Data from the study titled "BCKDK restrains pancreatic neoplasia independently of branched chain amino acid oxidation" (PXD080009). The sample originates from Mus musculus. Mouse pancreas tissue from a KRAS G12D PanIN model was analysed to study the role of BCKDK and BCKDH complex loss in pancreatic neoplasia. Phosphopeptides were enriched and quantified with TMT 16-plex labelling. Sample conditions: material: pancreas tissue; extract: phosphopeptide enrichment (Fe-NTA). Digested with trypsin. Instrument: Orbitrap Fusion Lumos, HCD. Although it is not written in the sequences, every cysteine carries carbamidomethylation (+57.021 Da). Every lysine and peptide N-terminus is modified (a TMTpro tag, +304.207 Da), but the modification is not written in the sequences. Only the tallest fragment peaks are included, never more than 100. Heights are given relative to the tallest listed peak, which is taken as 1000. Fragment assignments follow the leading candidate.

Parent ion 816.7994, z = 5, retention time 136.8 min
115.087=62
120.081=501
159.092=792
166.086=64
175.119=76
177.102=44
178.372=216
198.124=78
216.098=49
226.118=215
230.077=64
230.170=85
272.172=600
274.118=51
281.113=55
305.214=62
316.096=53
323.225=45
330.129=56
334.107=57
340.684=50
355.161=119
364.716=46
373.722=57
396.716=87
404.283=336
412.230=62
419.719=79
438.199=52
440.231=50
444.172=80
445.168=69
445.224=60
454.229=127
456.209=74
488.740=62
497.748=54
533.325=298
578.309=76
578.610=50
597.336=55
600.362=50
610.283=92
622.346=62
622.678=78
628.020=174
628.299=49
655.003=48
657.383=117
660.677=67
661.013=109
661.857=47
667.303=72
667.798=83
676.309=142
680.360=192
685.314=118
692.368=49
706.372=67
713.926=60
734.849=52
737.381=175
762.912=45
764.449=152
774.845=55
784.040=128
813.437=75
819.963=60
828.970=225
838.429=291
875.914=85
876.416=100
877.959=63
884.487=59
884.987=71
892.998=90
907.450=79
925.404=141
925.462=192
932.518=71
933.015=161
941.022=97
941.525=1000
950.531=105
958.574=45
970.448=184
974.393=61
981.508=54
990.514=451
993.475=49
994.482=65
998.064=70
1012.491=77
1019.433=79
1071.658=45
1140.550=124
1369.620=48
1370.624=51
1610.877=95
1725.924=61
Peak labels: y1 +R 175.119, y2 +P 272.172, y9++ 706.372, y10++ +L 762.912, y11++ +T 813.437, y12++ +E 877.959, y14++ +PQ 990.514, y14+++ 660.677, b1 +V 404.283, b2 +E 533.325, b3 +M(+15.99) 680.360, b4 +G 737.381, b5 +T 838.429, b6 +S 925.462, b7 +S 1012.491, b8 +Q 1140.550, b10 +ND 1369.620, y4-H3PO4 412.230, y6-H3PO4 958.574, y7-H3PO4 1071.658, y8-H3PO4++ 600.362, y9-H3PO4++ 657.383, y10-H3PO4++ 713.926, y11-H3PO4++ 764.449, y12-H3PO4++ 828.970, y13-H3PO4++ 892.998, y14-H3PO4++ 941.525, y14-H2O++ 981.508, y15-H3PO4++ 998.064, b6-H2O 907.450, b7-H2O 994.482, internal PQ-CO 198.124, internal SQ 216.098, internal PQ 226.118, internal ND 230.077, internal SW 274.118, internal EM(+15.99)G-H2O 316.096, internal DVD 330.129, internal EM(+15.99)G 334.107, internal PQE 355.161, internal NDVD 444.172, internal SQND 445.168, internal PQET 456.209, W immonium 159.092, tag ion 305.214, y14+++ isotope 661.013, b10 isotope 1370.624
Match: VEM(+15.99)GTSSQNDVDMSWIPQETLNQINKAS(+79.97)PR
Confidence in the match: 99%
PTMs: oxidation on M3 and phosphorylation on S28; Elemental formula: C157[13C]14H278N43[15N]4O61PS2; Error: -0.5 ppm; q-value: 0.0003; From protein: Translocon-associated protein subunit alpha (Ssr1, Q9CY50); Location: 241-270; Precursor neutral mass: 4078.961 Da; Order not fixed by the main ion series: N9-D10, V11-I16, P17-Q18, N22-S28